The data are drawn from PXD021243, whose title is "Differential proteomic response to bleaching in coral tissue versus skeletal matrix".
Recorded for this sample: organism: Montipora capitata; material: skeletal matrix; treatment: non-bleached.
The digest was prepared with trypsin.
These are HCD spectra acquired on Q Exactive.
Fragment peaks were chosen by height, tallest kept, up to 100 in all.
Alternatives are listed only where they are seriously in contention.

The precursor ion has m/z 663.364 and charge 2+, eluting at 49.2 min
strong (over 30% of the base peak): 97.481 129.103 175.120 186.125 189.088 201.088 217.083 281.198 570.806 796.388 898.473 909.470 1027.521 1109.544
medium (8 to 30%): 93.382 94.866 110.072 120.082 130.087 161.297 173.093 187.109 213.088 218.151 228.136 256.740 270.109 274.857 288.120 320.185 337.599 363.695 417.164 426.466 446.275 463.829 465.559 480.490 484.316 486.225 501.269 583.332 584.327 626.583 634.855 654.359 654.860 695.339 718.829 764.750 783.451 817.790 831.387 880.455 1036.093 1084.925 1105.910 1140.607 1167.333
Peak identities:
- 175.12: y1
- 446.28: y4
- 583.33: y5
- 783.45: y7
- 898.47: y8
- 1027.52: y9
- 1140.61: y10
- 570.81: y10++
- 634.86: y11++
- 186.13: b2
- 880.46: b8
- 281.20: b3-H2O
- 654.36: precursor-H2O++
- 110.07: imm H
- 654.86: precursor-H2O++ isotope
Peptide: GKLEDSLHTVAR
Match confidence: confident
Chemical formula: C56H96N18O19
Theoretical neutral mass: 1324.7099 Da
Intensity explained: 28%
Neutral mass: 1324.713 Da